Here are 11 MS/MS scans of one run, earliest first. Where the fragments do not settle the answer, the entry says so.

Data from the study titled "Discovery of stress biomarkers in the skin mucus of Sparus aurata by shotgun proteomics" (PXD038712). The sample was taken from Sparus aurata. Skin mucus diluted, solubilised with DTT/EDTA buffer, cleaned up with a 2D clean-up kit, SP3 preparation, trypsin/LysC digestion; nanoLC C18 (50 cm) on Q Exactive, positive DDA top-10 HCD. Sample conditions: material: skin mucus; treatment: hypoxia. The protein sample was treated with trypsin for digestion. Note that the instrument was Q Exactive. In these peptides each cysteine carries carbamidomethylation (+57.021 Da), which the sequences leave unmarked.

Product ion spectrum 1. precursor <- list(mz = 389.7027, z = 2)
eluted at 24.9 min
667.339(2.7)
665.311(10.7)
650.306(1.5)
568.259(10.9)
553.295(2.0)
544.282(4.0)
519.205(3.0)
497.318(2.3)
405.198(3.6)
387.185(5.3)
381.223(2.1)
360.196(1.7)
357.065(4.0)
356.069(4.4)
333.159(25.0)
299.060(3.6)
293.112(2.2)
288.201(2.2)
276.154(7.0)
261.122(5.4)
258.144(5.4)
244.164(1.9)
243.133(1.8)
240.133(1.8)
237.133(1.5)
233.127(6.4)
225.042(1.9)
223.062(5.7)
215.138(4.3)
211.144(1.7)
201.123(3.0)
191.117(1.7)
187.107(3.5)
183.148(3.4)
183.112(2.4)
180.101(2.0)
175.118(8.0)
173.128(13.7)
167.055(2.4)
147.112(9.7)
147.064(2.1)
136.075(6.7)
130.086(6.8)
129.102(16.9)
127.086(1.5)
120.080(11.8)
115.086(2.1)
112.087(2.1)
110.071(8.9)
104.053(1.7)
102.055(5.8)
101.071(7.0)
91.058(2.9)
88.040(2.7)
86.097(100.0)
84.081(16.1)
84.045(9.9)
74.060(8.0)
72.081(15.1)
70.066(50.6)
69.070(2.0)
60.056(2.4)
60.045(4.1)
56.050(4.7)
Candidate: KSSAEEK
Match probability: 60%
Interpreted peaks:
667.339(2.7) <?>
665.311(10.7) <?>
650.306(1.5) <y6>
568.259(10.9) <?>
553.295(2.0) <?>
544.282(4.0) <?>
519.205(3.0) <?>
497.318(2.3) <?>
405.198(3.6) <y3>
387.185(5.3) <y3-18>
381.223(2.1) <?>
360.196(1.7) <?>
357.065(4.0) <?>
356.069(4.4) <?>
333.159(25.0) <?>
299.060(3.6) <?>
293.112(2.2) <?>
288.201(2.2) <?>
276.154(7.0) <y2>
261.122(5.4) <?>
258.144(5.4) <y2-18>
244.164(1.9) <?>
243.133(1.8) <?>
240.133(1.8) <?>
237.133(1.5) <?>
233.127(6.4) <?>
225.042(1.9) <?>
223.062(5.7) <?>
215.138(4.3) <?>
211.144(1.7) <?>
201.123(3.0) <?>
191.117(1.7) <?>
187.107(3.5) <?>
183.148(3.4) <?>
183.112(2.4) <?>
180.101(2.0) <?>
175.118(8.0) <?>
173.128(13.7) <?>
167.055(2.4) <?>
147.112(9.7) <y1>
147.064(2.1) <?>
136.075(6.7) <?>
130.086(6.8) <y1-17>
129.102(16.9) <y1-18>
127.086(1.5) <?>
120.080(11.8) <?>
115.086(2.1) <?>
112.087(2.1) <?>
110.071(8.9) <?>
104.053(1.7) <?>
102.055(5.8) <imm(E)>
101.071(7.0) <?>
91.058(2.9) <?>
88.040(2.7) <?>
86.097(100.0) <?>
84.081(16.1) <imm(K-17)>
84.045(9.9) <imm(E-18)>
74.060(8.0) <?>
72.081(15.1) <?>
70.066(50.6) <?>
69.070(2.0) <?>
60.056(2.4) <?>
60.045(4.1) <imm(S)>
56.050(4.7) <?>

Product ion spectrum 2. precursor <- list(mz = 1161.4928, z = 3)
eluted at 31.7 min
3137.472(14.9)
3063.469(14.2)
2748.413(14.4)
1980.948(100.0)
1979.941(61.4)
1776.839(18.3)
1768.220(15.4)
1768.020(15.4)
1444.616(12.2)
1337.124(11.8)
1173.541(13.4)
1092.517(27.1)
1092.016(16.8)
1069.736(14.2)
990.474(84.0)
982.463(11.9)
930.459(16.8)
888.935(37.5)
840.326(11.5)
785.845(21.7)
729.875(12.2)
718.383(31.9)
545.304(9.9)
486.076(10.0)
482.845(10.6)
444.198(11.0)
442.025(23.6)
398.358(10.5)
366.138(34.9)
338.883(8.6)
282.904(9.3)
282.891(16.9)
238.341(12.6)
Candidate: none found

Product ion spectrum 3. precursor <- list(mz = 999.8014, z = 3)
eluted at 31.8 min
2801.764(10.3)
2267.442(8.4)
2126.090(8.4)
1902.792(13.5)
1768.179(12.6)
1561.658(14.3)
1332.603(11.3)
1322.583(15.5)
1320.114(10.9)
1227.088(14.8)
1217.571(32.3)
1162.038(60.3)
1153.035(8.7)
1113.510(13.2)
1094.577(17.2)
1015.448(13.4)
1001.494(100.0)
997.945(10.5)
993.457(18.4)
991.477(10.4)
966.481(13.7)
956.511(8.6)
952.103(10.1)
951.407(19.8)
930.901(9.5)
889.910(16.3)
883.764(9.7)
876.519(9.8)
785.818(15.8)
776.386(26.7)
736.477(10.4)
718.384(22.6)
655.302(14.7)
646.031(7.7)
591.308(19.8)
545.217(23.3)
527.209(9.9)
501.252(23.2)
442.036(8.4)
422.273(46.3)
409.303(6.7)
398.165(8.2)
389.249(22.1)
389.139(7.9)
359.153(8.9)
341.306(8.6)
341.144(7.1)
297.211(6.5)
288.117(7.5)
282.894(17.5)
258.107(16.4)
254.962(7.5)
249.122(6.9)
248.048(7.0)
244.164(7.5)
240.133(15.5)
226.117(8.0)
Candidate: unassigned

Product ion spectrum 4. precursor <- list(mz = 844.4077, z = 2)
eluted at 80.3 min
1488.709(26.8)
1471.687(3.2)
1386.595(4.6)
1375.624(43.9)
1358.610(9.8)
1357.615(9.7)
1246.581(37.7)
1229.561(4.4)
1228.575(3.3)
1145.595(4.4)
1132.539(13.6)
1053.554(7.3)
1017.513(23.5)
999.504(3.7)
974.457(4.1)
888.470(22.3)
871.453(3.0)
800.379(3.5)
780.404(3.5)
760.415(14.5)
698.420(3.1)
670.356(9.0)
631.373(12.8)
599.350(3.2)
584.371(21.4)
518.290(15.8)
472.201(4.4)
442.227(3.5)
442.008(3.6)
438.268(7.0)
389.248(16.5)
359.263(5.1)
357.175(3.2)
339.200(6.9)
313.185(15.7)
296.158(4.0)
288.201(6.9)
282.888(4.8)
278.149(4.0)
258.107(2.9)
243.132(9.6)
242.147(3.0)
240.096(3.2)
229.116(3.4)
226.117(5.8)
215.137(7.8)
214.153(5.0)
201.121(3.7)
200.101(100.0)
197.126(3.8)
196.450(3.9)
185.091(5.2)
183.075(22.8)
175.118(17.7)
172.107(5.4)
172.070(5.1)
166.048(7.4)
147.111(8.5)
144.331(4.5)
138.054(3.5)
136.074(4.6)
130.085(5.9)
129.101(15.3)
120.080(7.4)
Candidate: none found

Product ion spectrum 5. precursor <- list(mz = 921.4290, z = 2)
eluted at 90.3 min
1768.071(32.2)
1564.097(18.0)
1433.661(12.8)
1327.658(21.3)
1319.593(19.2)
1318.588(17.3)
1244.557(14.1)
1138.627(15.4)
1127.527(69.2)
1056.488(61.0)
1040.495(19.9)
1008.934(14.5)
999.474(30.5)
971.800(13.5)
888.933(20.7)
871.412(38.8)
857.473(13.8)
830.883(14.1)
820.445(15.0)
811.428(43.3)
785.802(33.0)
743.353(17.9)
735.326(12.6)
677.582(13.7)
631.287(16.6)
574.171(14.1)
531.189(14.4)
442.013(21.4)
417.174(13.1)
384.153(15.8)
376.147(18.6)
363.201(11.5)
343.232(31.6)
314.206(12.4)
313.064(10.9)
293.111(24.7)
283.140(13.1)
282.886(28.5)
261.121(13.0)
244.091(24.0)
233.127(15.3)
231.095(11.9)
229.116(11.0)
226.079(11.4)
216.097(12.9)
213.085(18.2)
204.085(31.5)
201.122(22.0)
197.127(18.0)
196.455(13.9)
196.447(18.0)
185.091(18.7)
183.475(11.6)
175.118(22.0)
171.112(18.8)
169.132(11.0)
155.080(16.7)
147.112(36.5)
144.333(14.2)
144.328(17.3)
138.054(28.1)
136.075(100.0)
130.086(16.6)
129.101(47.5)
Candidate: no peptide assigned
A peptide near this m/z would explain some peaks: GYYETVAGGAGAGPGWNGR, charge 2, m/z 920.43; its peaks: y1 (175.118), b3 (384.153), y7 (743.353), y9 (871.412), y11 (999.474), y13 (1127.527), y15 (1327.658)

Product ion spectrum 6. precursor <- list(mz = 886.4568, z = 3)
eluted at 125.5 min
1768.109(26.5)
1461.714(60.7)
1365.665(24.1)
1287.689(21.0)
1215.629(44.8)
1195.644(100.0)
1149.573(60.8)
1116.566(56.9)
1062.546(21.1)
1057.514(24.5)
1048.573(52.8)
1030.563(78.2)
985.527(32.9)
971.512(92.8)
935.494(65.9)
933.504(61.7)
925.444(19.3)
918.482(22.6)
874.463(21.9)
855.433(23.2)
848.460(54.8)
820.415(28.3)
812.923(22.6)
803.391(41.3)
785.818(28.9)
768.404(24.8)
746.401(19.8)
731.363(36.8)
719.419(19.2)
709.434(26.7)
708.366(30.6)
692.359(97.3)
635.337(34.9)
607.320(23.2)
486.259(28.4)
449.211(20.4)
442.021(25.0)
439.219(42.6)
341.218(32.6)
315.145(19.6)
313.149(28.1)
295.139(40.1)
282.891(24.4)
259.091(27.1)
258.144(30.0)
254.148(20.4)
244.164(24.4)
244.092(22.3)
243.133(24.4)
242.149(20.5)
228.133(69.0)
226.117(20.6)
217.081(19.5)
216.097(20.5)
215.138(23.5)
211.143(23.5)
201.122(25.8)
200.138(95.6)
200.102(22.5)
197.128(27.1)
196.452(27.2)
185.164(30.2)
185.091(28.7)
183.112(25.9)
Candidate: unassigned

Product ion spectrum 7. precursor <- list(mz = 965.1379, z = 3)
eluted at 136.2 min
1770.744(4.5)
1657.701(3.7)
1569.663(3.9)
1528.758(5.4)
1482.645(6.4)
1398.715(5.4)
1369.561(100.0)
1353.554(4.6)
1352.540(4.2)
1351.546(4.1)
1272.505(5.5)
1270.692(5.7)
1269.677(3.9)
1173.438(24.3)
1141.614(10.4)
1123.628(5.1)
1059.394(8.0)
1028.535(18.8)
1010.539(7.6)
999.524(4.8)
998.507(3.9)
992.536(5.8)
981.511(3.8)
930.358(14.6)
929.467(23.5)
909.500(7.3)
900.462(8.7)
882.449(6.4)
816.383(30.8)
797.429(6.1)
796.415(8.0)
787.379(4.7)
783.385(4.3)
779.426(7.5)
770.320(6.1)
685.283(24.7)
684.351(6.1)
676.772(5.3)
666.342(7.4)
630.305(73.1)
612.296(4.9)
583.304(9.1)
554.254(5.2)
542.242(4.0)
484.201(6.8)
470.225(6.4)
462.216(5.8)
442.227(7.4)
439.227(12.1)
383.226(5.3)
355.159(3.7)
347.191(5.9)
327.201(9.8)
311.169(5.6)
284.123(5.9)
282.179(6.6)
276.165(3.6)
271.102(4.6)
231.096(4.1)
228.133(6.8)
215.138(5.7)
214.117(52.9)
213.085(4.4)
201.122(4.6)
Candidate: no reliable match
A peptide near this m/z would explain some peaks: VSLTEEQLVLWPADAEK, charge 2, m/z 964.50; its peaks: y3 (347.191), y4 (462.216), y6 (630.305), b7 (787.379), y7 (816.383), b8 (900.462), y8 (929.467), y9 (1028.535), y11 (1269.677)

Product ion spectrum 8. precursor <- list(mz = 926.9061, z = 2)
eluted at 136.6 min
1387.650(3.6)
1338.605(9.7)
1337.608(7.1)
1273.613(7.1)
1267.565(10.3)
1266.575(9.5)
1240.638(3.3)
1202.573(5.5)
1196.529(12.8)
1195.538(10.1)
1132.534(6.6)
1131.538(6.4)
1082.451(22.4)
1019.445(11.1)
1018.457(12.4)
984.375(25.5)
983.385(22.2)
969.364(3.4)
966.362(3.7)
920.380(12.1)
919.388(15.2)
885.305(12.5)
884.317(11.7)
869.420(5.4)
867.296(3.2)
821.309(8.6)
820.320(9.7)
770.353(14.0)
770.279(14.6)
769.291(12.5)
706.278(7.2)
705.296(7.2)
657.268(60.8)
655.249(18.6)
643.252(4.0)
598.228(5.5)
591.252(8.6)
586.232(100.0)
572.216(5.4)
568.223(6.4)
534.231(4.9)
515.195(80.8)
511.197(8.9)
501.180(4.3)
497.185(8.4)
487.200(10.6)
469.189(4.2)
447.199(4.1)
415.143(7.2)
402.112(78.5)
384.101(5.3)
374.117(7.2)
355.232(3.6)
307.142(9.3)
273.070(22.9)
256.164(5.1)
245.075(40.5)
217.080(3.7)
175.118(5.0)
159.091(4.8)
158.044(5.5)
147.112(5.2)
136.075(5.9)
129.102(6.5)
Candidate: unassigned

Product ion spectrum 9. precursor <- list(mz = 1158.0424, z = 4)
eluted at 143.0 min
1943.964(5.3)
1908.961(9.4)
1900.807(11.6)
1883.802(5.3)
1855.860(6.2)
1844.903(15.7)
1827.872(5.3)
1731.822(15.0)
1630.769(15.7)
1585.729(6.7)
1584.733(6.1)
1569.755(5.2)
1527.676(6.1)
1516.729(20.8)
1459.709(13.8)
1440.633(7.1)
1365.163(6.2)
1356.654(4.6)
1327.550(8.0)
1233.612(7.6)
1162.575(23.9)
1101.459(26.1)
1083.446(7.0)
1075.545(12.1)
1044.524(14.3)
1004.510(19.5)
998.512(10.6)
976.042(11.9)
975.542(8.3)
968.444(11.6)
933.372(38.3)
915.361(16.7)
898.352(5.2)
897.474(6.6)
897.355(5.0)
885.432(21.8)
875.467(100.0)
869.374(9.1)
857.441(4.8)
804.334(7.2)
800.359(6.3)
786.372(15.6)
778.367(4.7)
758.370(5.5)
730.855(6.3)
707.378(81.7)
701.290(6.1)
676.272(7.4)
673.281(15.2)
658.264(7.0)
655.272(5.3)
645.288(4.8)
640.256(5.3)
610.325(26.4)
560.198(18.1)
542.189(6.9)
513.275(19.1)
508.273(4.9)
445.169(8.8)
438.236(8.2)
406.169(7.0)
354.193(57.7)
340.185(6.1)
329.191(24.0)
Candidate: no peptide assigned

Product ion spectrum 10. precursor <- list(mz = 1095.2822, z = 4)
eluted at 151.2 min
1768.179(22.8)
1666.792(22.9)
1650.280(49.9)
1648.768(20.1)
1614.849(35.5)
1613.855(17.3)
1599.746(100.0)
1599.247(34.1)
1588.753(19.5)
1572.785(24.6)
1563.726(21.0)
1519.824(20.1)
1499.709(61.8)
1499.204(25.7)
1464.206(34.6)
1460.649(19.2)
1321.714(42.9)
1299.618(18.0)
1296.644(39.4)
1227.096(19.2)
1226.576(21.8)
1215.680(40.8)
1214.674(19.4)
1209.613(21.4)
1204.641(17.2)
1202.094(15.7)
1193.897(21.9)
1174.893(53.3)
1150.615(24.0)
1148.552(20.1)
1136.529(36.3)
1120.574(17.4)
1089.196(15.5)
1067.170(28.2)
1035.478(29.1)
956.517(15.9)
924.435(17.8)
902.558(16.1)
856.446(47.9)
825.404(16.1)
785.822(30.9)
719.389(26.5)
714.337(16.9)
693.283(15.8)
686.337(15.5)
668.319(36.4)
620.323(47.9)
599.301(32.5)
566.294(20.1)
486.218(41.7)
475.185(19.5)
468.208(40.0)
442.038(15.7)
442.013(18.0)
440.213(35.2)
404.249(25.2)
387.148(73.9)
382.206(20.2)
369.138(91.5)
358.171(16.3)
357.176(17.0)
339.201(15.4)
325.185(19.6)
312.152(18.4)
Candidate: not identified

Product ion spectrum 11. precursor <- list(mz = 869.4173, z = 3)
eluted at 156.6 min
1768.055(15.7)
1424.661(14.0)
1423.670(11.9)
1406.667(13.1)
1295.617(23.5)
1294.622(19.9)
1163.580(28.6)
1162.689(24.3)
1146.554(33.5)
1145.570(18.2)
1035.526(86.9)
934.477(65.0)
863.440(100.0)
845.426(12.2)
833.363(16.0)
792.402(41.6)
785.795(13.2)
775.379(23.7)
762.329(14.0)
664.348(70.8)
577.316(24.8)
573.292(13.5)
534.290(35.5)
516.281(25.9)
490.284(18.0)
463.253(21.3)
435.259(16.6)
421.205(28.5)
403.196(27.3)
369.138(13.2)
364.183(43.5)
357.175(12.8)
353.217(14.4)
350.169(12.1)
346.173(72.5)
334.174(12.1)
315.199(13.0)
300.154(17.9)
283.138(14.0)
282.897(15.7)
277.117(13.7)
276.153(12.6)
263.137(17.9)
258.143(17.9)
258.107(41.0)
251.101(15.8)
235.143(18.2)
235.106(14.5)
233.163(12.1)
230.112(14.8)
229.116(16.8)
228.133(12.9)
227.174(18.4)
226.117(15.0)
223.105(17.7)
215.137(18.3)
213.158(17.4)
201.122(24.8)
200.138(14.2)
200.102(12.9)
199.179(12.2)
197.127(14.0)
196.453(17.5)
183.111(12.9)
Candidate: no peptide assigned
A peptide near this m/z would explain some peaks: LSYVALDFEQEM(+15.99)QTAAQSSTLEK, charge 3, m/z 869.08; its peaks: b2 (201.122), y2 (276.153), b4 (463.253), y4 (490.284), b5 (534.290), y5 (577.316), y6 (664.348), y10 (1035.526), b11 (1295.617)